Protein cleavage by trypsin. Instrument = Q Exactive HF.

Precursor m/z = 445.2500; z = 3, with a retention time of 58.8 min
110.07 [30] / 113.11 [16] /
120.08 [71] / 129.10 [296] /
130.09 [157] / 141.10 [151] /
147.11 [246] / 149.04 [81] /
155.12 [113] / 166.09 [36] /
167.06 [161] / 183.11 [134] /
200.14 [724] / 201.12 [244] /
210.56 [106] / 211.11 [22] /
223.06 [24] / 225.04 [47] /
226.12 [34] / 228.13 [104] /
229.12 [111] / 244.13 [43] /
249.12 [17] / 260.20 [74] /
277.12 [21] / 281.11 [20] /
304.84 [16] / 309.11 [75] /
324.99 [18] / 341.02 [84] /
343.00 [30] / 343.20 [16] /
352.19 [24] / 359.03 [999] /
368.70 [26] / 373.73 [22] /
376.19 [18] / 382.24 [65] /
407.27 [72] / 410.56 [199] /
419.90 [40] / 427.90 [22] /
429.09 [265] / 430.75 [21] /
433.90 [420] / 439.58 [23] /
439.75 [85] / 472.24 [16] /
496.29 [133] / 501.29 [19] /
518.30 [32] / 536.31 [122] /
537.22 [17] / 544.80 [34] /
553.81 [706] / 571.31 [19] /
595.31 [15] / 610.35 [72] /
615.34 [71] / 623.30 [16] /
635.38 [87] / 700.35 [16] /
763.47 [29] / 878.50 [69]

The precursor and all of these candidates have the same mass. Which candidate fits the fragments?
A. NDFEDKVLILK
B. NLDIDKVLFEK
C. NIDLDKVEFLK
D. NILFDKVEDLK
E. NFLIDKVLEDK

Select C (NIDLDKVEFLK). The counts of b and y ions that match are 3 for A, 11 for B, 13 for C, 5 for D and 2 for E.

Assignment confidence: 99%
Explained peaks: 120.08 imm F, 129.10 y1-H2O, 130.09 y1-NH3, 147.11 y1, 200.14 a2, 201.12 int. ID-CO, 211.11 b2-NH3, 228.13 b2, 229.12 int. ID, 244.13 int. DK, 249.12 int. EF-CO, 260.20 y2, 277.12 int. EF, 343.20 int. DKV, 373.73 y6-NH3++, 376.19 int. VEF, 382.24 y6++, 407.27 y3, 430.75 y7-H2O++, 439.58 prec-NH3+++, 439.75 y7++, 472.24 int. DLDK, 496.29 y8++, 518.30 y4-H2O, 536.31 y4, 544.80 y9-H2O++, 553.81 y9++, 610.35 y10++, 635.38 y5, 763.47 y6, 878.50 y7